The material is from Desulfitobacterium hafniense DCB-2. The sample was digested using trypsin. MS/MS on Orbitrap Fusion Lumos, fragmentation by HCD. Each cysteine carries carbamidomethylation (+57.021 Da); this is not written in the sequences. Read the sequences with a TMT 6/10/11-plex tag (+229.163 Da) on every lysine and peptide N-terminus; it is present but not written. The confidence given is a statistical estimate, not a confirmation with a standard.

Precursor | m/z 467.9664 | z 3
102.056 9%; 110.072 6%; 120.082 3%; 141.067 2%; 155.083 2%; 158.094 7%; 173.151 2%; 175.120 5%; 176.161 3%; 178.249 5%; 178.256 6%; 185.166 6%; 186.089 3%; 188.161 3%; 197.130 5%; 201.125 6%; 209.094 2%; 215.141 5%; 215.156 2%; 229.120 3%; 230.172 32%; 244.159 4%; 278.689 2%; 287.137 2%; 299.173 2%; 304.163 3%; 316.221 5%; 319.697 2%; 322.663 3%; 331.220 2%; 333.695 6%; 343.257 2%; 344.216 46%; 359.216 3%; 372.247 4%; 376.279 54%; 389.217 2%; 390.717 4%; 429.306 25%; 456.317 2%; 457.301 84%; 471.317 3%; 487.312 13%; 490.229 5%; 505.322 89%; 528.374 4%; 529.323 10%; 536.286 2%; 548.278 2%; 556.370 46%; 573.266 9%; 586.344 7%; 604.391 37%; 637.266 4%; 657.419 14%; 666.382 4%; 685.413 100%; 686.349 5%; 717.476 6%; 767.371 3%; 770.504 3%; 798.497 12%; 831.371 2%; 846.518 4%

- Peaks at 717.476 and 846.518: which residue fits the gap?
  For a gap of 129.042, the match is glutamate (E), with residue mass 129.043.

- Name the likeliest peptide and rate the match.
  #1 NIVEIVEK - 99%

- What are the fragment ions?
  b4 = 685.413; y2 = 505.322; b2 = 457.301; y1 = 376.279; b3 = 556.370; b1 = 344.216; y3 = 604.391; intact tag = 230.172; a2 = 429.306; a4 = 657.419; y2-H2O = 487.312; b5 = 798.497; imm(E) = 102.056; y4 = 717.476; int VE-CO = 201.125; a1 = 316.221; a3 = 528.374; y2-H2O 2+ = 244.159; y5 = 846.518; a5 = 770.504; int VE = 229.120

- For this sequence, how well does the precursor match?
  A theoretical m/z of 467.9621 puts the error at +9.2 ppm.

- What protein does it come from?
  Endonuclease MutS2 (mutS2, B8G0M9), residues 396 to 403.